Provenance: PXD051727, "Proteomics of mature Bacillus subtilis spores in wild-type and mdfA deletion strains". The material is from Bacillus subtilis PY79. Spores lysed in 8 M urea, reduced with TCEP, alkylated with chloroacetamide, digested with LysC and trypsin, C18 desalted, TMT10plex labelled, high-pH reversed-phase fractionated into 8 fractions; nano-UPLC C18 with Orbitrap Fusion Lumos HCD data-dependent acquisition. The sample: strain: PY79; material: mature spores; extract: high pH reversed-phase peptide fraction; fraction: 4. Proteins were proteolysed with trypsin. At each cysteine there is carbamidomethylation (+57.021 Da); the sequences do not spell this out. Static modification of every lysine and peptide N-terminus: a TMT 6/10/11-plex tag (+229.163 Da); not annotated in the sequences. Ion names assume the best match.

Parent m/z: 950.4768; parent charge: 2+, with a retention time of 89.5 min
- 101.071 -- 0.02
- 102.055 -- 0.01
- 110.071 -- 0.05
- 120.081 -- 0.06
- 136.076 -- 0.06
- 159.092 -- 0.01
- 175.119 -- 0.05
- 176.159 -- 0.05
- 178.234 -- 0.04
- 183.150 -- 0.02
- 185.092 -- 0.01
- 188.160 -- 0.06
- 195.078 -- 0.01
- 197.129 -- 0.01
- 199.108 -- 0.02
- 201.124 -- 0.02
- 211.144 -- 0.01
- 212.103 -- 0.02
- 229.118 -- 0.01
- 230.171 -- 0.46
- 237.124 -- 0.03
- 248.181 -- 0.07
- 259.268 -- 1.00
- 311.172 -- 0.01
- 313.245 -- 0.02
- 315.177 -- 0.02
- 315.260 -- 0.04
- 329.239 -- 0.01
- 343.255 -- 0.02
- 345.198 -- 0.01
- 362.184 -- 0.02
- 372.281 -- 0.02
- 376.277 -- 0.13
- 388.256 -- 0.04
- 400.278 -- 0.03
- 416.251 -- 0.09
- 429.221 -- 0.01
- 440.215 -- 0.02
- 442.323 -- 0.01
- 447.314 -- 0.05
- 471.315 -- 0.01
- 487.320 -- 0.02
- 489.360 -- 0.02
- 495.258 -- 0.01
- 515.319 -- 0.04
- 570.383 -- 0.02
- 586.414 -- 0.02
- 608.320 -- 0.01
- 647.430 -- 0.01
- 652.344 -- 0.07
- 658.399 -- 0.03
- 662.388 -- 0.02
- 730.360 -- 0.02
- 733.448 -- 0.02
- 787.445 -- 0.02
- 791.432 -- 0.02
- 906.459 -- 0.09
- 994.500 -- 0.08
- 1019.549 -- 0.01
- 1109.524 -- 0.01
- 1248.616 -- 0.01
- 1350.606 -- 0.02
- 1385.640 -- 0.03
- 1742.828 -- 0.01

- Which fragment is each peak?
  - imm E, 102.055
- imm F, 120.081
- imm W, 159.092
- y(1), 175.119
- tag ion, 230.171
- y(3)-17, 362.184
- a(1), 388.256
- b(1), 416.251
- a(2), 487.320
- b(2), 515.319
- y(6), 652.344
- b(3), 662.388
- b(4), 791.432
- b(5), 906.459
- y(9), 994.500
- b(6), 1019.549
- y(10), 1109.524
- b(8), 1248.616
- y(12), 1385.640

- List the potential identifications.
  WVFEDLNDTTAFGR (99%)

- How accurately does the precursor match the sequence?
  Error +1.3 ppm vs. calculated m/z 950.4756.

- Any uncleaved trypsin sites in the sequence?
  None were missed.

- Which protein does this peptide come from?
  Uncharacterized protein YqcI (yqcI, P45944), residues 178 to 191.

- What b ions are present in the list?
  b1, b2, b3, b4, b5, b6 and b8.